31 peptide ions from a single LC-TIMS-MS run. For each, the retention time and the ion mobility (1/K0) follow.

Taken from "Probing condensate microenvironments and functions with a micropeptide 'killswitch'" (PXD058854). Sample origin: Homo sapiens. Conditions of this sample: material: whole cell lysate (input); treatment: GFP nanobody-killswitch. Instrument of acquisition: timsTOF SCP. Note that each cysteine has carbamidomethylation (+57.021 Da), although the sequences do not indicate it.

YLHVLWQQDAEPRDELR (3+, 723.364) RT 35.5 min; 1/K0 = 0.954
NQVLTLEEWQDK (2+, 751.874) RT 37.8 min; 1/K0 = 1.017
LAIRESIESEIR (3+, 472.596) RT 31.2 min; 1/K0 = 0.743
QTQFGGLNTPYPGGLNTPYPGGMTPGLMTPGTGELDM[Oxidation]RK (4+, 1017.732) RT 47.7 min; 1/K0 = 1.166
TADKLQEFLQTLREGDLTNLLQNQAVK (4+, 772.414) RT 60.0 min; 1/K0 = 0.973
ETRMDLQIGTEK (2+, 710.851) RT 25.0 min; 1/K0 = 1.007
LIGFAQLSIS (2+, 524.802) RT 52.8 min; 1/K0 = 0.850
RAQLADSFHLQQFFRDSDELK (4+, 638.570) RT 43.6 min; 1/K0 = 0.909
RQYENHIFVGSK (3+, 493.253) RT 17.3 min; 1/K0 = 0.820
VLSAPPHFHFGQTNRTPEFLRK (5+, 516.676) RT 32.9 min; 1/K0 = 0.828
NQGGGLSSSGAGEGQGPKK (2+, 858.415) RT 11.3 min; 1/K0 = 1.136
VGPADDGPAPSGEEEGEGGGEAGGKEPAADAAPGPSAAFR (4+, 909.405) RT 28.3 min; 1/K0 = 1.084
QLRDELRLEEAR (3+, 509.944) RT 24.4 min; 1/K0 = 0.846
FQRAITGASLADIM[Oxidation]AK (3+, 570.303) RT 39.6 min; 1/K0 = 0.894
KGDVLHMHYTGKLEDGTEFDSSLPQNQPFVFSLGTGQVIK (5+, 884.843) RT 48.1 min; 1/K0 = 1.069
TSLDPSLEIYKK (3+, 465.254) RT 30.4 min; 1/K0 = 0.770
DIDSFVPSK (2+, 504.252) RT 30.3 min; 1/K0 = 0.823
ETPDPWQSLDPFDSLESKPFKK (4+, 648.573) RT 50.3 min; 1/K0 = 0.881
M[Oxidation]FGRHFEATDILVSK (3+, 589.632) RT 35.9 min; 1/K0 = 0.842
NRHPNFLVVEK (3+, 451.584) RT 22.3 min; 1/K0 = 0.825
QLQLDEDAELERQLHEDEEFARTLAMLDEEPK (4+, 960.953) RT 56.6 min; 1/K0 = 1.140
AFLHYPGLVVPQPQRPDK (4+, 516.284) RT 38.2 min; 1/K0 = 0.807
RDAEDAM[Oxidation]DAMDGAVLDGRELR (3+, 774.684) RT 38.6 min; 1/K0 = 1.021
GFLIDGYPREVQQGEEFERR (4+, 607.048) RT 37.0 min; 1/K0 = 0.865
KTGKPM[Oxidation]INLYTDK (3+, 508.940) RT 22.3 min; 1/K0 = 0.840
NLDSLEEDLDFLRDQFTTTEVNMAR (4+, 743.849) RT 62.5 min; 1/K0 = 0.962
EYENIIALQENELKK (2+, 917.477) RT 36.5 min; 1/K0 = 1.167
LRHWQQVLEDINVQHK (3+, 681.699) RT 34.2 min; 1/K0 = 0.912
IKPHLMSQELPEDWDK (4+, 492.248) RT 32.8 min; 1/K0 = 0.854
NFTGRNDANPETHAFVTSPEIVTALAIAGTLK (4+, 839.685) RT 57.2 min; 1/K0 = 1.074
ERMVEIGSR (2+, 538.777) RT 17.0 min; 1/K0 = 0.865